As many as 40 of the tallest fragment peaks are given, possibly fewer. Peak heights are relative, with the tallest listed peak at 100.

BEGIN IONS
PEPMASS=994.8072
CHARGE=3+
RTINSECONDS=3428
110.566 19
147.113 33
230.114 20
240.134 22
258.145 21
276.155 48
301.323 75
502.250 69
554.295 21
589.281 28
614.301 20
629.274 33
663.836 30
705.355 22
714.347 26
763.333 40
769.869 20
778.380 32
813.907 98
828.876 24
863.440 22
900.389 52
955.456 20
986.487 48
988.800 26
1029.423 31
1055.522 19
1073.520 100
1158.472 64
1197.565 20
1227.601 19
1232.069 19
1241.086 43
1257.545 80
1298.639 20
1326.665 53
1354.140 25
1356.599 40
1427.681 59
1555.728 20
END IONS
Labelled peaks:
y1	147.113
internal TQ	230.114
b3-H2O	240.134
b3	258.145
y2	276.155
y4	502.250
internal PGVTQA	554.295
y5	589.281
b13 2+	614.301
y11 2+	629.274
b14 2+	663.836
b15-H2O 2+	705.355
b15 2+	714.347
y7	763.333
b16-NH3 2+	769.869
b16 2+	778.380
b17 2+	813.907
y15 2+	828.876
b18 2+	863.440
y8	900.389
y18 2+	955.456
b10	986.487
parent-H2O 3+	988.800
y9	1029.423
b11-H2O	1055.522
b11	1073.520
y10	1158.472
b24 2+	1197.565
b13	1227.601
b25-H2O 2+	1232.069
b25 2+	1241.086
y11	1257.545
y25 2+	1298.639
b14	1326.665
b27 2+	1354.140
y12	1356.599
y14	1555.728
Proposed sequence: VSAEGEARSVSPGVTQAVVEEHCASPEEK
Match confidence: 0.99
Molecular formula: C123H200N36O48S
Mass error: -1.3 ppm
Explained intensity: 90%
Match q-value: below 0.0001
Species: Mus musculus
Neutral mass: 2981.400 Da

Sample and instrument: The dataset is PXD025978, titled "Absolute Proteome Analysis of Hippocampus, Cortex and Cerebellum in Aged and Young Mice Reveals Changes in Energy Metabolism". In terms of species, the sample is from Mus musculus. Label-free total protein approach proteomics comparing young (1 month) and aged (22 month) mouse brains. Hippocampus, frontal cortex and cerebellum from five animals per age group were analysed to assess age-related changes in energy metabolism and neurotransmission proteins. Sample details: strain: C57BL/10J; extract: SDS lysate, MED FASP LysC and trypsin digest. Protease for the digest: trypsin. Instrument = Q Exactive HF; fragmentation = HCD.